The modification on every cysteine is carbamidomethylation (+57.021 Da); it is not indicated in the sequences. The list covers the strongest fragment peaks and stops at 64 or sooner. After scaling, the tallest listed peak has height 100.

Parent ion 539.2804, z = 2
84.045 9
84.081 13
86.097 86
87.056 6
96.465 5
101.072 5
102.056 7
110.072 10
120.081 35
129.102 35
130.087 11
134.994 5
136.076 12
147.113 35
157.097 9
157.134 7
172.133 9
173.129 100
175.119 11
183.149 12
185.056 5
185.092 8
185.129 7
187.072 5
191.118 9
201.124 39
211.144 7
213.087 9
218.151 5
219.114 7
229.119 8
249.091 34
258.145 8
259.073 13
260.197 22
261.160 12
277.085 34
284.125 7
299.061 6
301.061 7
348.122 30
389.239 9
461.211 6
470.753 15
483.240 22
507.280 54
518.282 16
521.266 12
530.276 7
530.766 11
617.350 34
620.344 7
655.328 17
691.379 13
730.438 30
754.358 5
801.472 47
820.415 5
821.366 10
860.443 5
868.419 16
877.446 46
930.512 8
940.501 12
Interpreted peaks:
* 147.113 = y1
* 260.197 = y2
* 389.239 = y3
* 518.282 = y4
* 617.350 = y5
* 730.438 = y6
* 801.472 = y7
* 930.512 = y8
* 277.085 = b2
* 348.122 = b3
* 461.211 = b4
* 129.102 = y1-H2O
* 130.087 = y1-NH3
* 213.087 = b2-CH4SO
* 259.073 = b2-H2O
* 284.125 = b3-CH4SO
* 754.358 = b7-CH4SO
* 249.091 = a2
* 507.280 = parent-CH4SO++
* 530.276 = parent-H2O++
* 530.766 = parent-NH3++
* 84.045 = imm(E-H2O)
* 84.081 = imm(K-NH3)
* 86.097 = imm(L/I)
* 102.056 = imm(E)
Interpretation: M(ox)EAIVEELK
Probability correct: 99%
Modified residues: oxidation on M1; Elemental formula: C46H80N10O17S; Theoretical neutral mass: 1076.5424 Da; Intensity explained: 51%; Bonds covered: 8 of 8; Protein's organism: Pristionchus pacificus; Measured neutral mass: 1076.546 Da; Order not shown by the fragments: none

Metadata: Species listed for the study: Caenorhabditis briggsae and Pristionchus pacificus. Sample details: material: whole animals (gravid adults); genotype: wild type; treatment: IgG control (rabbit IgG); time: adult; extract: immunoprecipitation. Cleavage enzyme: trypsin. The measurements used Q Exactive Plus as the mass spectrometer and HCD for fragmentation.